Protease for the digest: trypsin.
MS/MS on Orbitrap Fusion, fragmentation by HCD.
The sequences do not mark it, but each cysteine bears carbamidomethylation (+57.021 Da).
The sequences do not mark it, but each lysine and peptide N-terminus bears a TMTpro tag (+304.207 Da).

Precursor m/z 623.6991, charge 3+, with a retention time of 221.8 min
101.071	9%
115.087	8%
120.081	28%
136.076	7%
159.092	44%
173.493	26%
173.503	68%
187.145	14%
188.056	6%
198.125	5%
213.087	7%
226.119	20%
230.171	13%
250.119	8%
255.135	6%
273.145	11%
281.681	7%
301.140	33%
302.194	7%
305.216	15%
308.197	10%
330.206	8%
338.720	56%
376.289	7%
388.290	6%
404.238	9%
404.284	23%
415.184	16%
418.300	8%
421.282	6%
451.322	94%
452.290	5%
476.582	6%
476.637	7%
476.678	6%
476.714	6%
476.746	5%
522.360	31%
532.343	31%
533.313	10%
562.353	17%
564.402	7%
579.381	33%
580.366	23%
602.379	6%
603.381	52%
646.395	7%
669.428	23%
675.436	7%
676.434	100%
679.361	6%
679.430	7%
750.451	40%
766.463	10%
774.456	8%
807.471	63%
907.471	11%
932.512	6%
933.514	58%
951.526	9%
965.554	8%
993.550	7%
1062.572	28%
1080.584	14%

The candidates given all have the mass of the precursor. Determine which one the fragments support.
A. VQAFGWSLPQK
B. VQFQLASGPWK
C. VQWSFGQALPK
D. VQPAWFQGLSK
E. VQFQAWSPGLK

A, that is, VQAFGWSLPQK. b and y ion matches: 11 for A, 4 for B, 3 for C, 3 for D and 5 for E.

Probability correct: 99%
Labelled peaks: immonium Q (101.071), immonium F (120.081), immonium W (159.092), int. PQ-CO (198.125), int. PQ (226.119), y2-NH3++ (281.681), cleaved tag (305.216), y3-NH3++ (330.206), y3++ (338.720), a1 (376.289), b1 (404.284), y1 (451.322), b2 (532.343), y2-NH3 (562.353), y2 (579.381), b3 (603.381), y3 (676.434), b4 (750.451), b5 (807.471), a6 (965.554), b6 (993.550), b7-H2O (1062.572), b7 (1080.584)